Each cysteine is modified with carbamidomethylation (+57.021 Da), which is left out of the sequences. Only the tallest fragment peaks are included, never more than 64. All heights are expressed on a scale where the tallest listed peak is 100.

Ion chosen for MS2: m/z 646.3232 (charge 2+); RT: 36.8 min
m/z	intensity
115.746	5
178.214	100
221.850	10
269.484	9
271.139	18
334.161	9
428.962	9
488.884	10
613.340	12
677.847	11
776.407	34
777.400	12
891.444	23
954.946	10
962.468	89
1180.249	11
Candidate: SK[+114.0429]ADYTSHLR
Probability: 90%
Modifications: a diglycine remnant of ubiquitin on K2 | Calculated monoisotopic mass: 1290.6317 Da | Precursor mass error: +0.1 ppm | Backbone bonds with an ion: 4 of 9 | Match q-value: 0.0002 | From protein: Stalled ribosome sensor GCN1 (GCN1, Q92616)
Labelled peaks:
613.340 y5
776.407 y6 +Y
891.444 y7 +D
962.468 y8 +A

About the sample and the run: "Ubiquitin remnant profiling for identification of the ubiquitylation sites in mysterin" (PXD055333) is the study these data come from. This sample is of Homo sapiens origin. The sample: strain: HEK293T; material: cells; genotype: mysterin RING finger mutant (H4014N) overexpression; extract: K-ε-GG ubiquitin remnant peptide enrichment. The digest was prepared with trypsin. The instrument in this experiment was Orbitrap Fusion Lumos; ions were fragmented by HCD.